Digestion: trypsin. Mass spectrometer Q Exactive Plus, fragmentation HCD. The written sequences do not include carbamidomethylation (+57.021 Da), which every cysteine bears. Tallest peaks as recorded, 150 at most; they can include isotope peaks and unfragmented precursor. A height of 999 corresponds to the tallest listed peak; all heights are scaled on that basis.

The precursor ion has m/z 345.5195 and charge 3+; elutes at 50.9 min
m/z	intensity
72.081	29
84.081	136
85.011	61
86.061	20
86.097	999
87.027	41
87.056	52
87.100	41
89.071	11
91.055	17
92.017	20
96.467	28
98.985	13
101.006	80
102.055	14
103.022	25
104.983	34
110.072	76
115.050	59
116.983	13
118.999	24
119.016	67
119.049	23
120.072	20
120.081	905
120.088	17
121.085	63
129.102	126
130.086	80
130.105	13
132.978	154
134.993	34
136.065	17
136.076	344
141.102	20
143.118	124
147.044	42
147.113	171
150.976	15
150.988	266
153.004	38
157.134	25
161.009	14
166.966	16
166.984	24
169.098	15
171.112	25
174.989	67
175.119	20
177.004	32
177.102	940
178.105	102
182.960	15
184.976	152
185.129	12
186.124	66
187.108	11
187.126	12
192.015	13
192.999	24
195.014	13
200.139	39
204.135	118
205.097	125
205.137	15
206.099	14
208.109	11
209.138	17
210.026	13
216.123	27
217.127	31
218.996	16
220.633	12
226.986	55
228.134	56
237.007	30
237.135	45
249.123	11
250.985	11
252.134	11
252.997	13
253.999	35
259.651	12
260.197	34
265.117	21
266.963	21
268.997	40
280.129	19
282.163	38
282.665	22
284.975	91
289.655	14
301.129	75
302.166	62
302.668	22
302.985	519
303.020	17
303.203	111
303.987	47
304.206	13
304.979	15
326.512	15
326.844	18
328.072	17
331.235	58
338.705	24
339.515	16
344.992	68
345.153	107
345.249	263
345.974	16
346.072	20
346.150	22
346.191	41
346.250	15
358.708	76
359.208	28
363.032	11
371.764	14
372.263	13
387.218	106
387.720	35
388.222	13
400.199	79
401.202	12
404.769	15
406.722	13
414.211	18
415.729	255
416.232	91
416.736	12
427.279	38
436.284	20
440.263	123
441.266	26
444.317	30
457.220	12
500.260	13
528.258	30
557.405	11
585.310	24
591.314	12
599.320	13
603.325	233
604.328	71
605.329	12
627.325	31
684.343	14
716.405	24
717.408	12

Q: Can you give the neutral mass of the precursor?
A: 1033.537 Da, obtained as 3 × (m/z − 1.00728).

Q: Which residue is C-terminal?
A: It is lysine (K).

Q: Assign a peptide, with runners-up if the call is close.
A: GFGGIYHVGK (confident, 99%)

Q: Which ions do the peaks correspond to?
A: 72.081 immonium V, 84.081 immonium K-NH3, 86.097 immonium L/I, 87.056 internal-GG-CO, 87.100 immonium L/I 13C, 110.072 immonium H, 115.050 internal-GG, 120.081 immonium F, 121.085 immonium F 13C, 129.102 y1-H2O, 130.086 y1-NH3, 130.105 y1-H2O 13C, 136.076 immonium Y, 143.118 internal-GI-CO, 147.113 y1, 171.112 internal-GI, 177.102 a2, 178.105 a2 13C, 186.124 y2-H2O, 187.108 y2-NH3, 187.126 y2-H2O 13C, 204.135 y2, 205.097 b2, 205.137 y2 13C, 206.099 b2 13C, 209.138 internal-HV-CO, 220.633 y4²⁺, 228.134 internal-GGI, 237.135 internal-HV, 301.129 b4-H2O, 302.166 y5²⁺, 302.668 y5²⁺ 13C, 303.203 y3, 304.206 y3 13C, 326.512 y9³⁺, 326.844 y9³⁺ 13C, 339.515 prec-H2O³⁺, 358.708 y6²⁺, 359.208 y6²⁺ 13C, 387.218 y7²⁺, 387.720 y7²⁺ 13C, 388.222 y7²⁺ 13C2, 400.199 internal-YHV, 401.202 internal-YHV 13C, 414.211 b5-H2O, 415.729 y8²⁺, 416.232 y8²⁺ 13C, 416.736 y8²⁺ 13C2, 440.263 y4, 441.266 y4 13C, 457.220 internal-YHVG, 603.325 y5, 604.328 y5 13C, 605.329 y5 13C2, 716.405 y6, 717.408 y6 13C